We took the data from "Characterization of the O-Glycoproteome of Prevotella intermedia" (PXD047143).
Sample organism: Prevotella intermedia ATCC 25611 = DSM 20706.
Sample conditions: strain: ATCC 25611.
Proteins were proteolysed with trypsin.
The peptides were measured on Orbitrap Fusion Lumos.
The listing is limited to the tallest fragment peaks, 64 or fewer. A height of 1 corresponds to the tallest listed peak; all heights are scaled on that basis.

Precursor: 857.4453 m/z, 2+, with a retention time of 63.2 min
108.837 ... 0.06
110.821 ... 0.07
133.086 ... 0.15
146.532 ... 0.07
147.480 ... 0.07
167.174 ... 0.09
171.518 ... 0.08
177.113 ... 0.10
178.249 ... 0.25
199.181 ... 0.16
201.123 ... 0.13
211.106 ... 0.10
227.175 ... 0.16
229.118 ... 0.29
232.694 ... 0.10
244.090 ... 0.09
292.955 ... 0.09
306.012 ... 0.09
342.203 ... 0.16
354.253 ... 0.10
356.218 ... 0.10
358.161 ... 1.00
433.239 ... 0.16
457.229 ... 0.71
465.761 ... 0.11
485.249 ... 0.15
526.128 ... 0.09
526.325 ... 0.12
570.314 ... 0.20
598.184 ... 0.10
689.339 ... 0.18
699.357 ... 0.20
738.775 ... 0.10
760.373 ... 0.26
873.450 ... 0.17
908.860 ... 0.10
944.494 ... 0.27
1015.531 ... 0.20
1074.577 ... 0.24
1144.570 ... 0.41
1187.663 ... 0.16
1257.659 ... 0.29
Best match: [+27.9949]-SLEVIEAALAGFNHSK [0.85]; or S[+27.9949]LEVIEAALAGFNHSK [0.05]
Mods: formylation on the N-terminus; Theoretical neutral mass: 1712.8733 Da; Mass error: +1.6 ppm; Matched intensity: 61%; Backbone bonds with an ion: 10 of 15; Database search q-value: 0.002; Source protein: Small ribosomal subunit protein uS4 (rpsD, A0A0H5BM77); Position in protein: 147-162; Organism: Prevotella intermedia; Measured neutral mass: 1712.876 Da; Order taken from the database: S1-L2, G11-F12, N13-K16
What each peak is, taking the likeliest candidate: 358.161 is b3 | 457.229 is b4 | 1144.570 is y11 | 1257.659 is y12 | 229.118 is b2 | 944.494 is y9 | 760.373 is y7 | 699.357 is b6 | 1015.531 is y10 | 570.314 is b5 | 689.339 is y6 | 873.450 is y8 | 342.203 is internal LEV | 485.249 is y4 | 201.123 is a2 | 211.106 is b2-H2O